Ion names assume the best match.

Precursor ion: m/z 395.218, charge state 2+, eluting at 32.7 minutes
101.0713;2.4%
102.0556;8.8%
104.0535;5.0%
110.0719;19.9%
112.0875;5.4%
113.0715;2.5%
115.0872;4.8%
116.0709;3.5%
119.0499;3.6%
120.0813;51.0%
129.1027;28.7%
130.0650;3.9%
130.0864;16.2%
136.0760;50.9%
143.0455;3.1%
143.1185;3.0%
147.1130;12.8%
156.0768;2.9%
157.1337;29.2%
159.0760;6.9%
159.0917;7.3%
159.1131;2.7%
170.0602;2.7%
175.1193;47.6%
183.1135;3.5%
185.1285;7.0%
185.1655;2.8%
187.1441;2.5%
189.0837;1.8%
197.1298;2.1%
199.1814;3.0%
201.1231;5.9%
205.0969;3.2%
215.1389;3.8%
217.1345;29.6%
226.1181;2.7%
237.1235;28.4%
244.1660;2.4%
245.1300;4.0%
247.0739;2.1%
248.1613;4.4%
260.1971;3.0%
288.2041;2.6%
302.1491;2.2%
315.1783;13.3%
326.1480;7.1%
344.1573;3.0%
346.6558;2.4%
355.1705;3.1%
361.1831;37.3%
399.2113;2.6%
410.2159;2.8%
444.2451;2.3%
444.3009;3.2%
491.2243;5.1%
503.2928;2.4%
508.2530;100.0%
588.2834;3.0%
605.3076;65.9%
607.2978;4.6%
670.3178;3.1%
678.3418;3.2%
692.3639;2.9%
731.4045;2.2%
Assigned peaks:
102.0556  imm E
112.0875  imm R-NH3
120.0813  imm F
157.1337  a2
175.1193  y1
185.1285  b2
205.0969  int FG
217.1345  int PF-CO
245.1300  int PF
302.1491  int PFG
344.1573  y3-NH3
361.1831  y3
491.2243  y4-NH3
508.2530  y4
588.2834  y5-NH3
605.3076  y5
Match: LAPFGER (0.90)
Formula: C36H56N10O10
Calculated mass: 788.4181 Da
Matched intensity: 57%
Bonds covered: 4 of 6
Neutral mass: 788.421 Da

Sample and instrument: Experimental condition: material: cell pellet. The proteins had been digested by trypsin. Instrument used: Q Exactive.